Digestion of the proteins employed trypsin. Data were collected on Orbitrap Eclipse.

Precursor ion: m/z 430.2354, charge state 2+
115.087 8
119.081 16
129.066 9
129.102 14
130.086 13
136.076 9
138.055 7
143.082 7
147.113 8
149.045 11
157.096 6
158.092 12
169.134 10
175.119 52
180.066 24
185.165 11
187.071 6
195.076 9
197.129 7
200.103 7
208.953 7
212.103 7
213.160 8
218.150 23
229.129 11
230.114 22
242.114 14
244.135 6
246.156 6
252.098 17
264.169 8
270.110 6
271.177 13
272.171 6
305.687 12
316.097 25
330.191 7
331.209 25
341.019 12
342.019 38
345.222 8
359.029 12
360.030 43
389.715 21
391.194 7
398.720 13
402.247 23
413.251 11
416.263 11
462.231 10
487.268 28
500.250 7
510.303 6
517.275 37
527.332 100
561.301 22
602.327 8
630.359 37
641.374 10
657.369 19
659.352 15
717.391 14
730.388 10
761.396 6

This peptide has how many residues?
8 amino acid residues.

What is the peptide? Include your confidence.
* TQIN(+0.98)GVAR [almost certain]

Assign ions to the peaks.
158.092 [y1-NH3], 175.119 [y1], 212.103 [b2-H2O], 229.129 [y2-NH3], 230.114 [b2], 246.156 [y2], 345.222 [y3], 402.247 [y4], 500.250 [y5-NH3], 517.275 [y5], 630.359 [y6]

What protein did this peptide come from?
Threonine--tRNA ligase (thrS, P9WFT5), residues 655 to 662.